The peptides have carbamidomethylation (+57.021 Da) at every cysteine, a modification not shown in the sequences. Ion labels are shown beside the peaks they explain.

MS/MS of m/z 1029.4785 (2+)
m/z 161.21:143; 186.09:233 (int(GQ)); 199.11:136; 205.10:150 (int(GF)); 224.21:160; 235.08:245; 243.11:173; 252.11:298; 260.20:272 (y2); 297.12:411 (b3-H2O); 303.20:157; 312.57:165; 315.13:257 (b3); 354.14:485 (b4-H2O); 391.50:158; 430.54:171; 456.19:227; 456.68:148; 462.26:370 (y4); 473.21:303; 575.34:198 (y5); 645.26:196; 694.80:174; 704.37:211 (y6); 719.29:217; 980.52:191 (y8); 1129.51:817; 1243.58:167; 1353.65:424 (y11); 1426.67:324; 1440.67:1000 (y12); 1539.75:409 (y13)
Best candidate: EGQGFVSEDEYLEISDIK
Probability: 0.99
Mods: none | Formula: C90H136N20O35 | Theoretical neutral mass: 2056.9477 Da | Intensity explained: 51% | Bond coverage: 9 of 17 | Observed mass: 2056.942 Da | Residues whose order the peaks leave open: E1-Q3, G4-F5, E8-E10, Y11-L12, S15-D16, I17-K18

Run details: Organism: Homo sapiens. Sample details: material: retinal pigment epithelium, organelle-enriched fraction; clinical group: early AMD (Minnesota Grading System stage 2). The proteins had been digested by trypsin. The spectra were recorded on Orbitrap Fusion Lumos.